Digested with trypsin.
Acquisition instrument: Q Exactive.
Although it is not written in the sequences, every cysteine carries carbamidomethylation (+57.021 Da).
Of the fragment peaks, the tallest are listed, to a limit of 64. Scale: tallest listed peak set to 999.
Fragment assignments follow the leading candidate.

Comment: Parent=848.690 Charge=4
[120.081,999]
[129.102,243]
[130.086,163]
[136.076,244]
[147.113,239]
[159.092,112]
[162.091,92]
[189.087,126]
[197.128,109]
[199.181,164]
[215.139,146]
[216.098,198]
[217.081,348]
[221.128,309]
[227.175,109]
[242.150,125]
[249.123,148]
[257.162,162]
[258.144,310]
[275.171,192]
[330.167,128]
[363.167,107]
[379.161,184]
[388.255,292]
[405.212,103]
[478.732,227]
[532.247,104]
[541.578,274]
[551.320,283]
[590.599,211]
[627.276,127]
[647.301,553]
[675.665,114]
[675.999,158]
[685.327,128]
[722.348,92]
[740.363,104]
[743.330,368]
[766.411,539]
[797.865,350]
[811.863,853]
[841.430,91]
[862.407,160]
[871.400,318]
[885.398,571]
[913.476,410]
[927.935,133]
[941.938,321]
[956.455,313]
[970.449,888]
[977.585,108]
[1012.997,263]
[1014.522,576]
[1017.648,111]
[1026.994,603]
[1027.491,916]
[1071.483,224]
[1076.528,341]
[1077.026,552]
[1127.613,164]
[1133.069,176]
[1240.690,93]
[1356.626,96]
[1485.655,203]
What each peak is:
- y1 +K, 147.113
- y2 +Q, 275.171
- y3 +L, 388.255
- y4 +Y, 551.320
- y6 +SQ, 766.411
- y7 +F, 913.476
- y8 +T, 1014.522
- y9 +I, 1127.613
- y10 +L, 1240.690
- b2 +SE, 217.081
- b3 +I, 330.167
- b7, 841.430
- b8 +N(deam), 956.455
- b8^2+, 478.732
- b9 +D, 1071.483
- b12 +VGE, 1356.626
- b13 +E, 1485.655
- b13^2+, 743.330
- b14^2+ +H, 811.863
- b14^3+, 541.578
- b15^2+ +F, 885.398
- b15^3+, 590.599
- b16^2+ +I, 941.938
- b17^2+ +G, 970.449
- b17^3+, 647.301
- b18^2+ +L, 1026.994
- b19^2+ +V, 1076.528
- b20^2+ +L, 1133.069
- y1-18, 129.102
- y1-17, 130.086
- y2-18, 257.162
- y2-17, 258.144
- a2, 189.087
- internal IT-18, 197.128
- internal LI-28, 199.181
- internal IT, 215.139
- internal SQ, 216.098
- internal TF-28, 221.128
- internal LI, 227.175
- internal LQ, 242.150
- internal TF, 249.123
- internal FSQ, 363.167
- internal SQY, 379.161
- internal QYL, 405.212
- immonium F, 120.081
- immonium Y, 136.076
- b18^2+ isotope, 1027.491
- b19^2+ isotope, 1077.026
Proposed sequence: SEIAHRFN(deam)DVGEEHFIGLVLITFSQYLQK, 98%
Mods: deamidation on N8; Molecular formula: C156H235N39O46; Share of listed intensity explained: 86%; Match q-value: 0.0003; Observed mass: 3390.731 Da